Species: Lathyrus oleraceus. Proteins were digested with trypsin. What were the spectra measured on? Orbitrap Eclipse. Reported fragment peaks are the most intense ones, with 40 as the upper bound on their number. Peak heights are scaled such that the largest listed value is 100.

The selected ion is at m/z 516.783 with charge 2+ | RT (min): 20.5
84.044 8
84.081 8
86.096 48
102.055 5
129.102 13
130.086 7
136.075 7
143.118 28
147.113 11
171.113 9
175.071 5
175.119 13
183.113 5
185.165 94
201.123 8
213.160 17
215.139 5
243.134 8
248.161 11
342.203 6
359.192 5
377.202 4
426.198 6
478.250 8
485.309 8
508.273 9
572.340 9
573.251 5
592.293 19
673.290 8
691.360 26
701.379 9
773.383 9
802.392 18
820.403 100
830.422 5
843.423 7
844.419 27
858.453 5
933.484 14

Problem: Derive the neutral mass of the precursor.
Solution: Result 1031.551 Da; calc: (m/z − 1.00728) × 2.

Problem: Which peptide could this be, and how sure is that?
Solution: {"VIEVNTETK": "very high, 99%"}

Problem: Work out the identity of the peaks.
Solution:
immonium E-H2O: 84.044
immonium K-NH3: 84.081
immonium L/I: 86.096
immonium E: 102.055
y1-H2O: 129.102
y1-NH3: 130.086
y1: 147.113
a2: 185.165
b2: 213.160
int(IE-CO): 215.139
int(IE): 243.134
y2: 248.161
b3: 342.203
y3-H2O: 359.192
y3: 377.202
y4: 478.250
precursor-NH3++: 508.273
y5: 592.293
y6: 691.360
y7-H2O: 802.392
y7: 820.403
y8: 933.484

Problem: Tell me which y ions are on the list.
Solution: y1, y2, y3, y4, y5, y6, y7 and y8.

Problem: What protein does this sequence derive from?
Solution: Elongation factor Ts, mitochondrial (EFTS, A0A9D4YQ80, Pisum sativum), residues 199 to 207.